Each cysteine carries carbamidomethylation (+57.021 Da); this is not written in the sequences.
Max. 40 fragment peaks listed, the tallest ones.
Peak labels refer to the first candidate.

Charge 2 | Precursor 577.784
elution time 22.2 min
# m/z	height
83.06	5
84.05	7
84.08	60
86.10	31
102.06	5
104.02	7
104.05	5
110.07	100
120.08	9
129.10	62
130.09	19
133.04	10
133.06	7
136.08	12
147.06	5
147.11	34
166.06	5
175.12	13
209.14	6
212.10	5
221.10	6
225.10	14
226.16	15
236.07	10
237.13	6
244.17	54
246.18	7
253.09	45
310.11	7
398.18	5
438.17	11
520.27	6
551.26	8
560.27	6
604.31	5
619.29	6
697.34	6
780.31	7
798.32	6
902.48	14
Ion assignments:
imm Q-NH3 84.05
imm K-NH3 84.08
imm L/I 86.10
imm H 110.07
y1-H2O 129.10
y1-NH3 130.09
imm C(cam) 133.04
y1 147.11
a2 225.10
y2-H2O 226.16
y2 244.17
b2 253.09
b3 310.11
b4 438.17
y9++ 520.27
b5 551.26
y5 604.31
b7-H2O 780.31
b7 798.32
y8 902.48
Leading candidate: DHGQICSLPK [0.99]
Modified residues: only the fixed ones; Formula: C48H79N15O16S; Calculated mass: 1153.5550 Da; Intensity explained: 79%; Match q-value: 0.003; Measured neutral mass: 1153.553 Da

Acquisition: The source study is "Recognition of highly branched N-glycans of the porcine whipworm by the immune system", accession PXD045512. The sample originates from Trichuris suis. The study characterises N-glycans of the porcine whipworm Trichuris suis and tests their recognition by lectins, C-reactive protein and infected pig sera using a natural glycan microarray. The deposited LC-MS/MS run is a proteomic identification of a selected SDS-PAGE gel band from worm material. The peptides come from proteins digested with trypsin. Spectra from Q Exactive.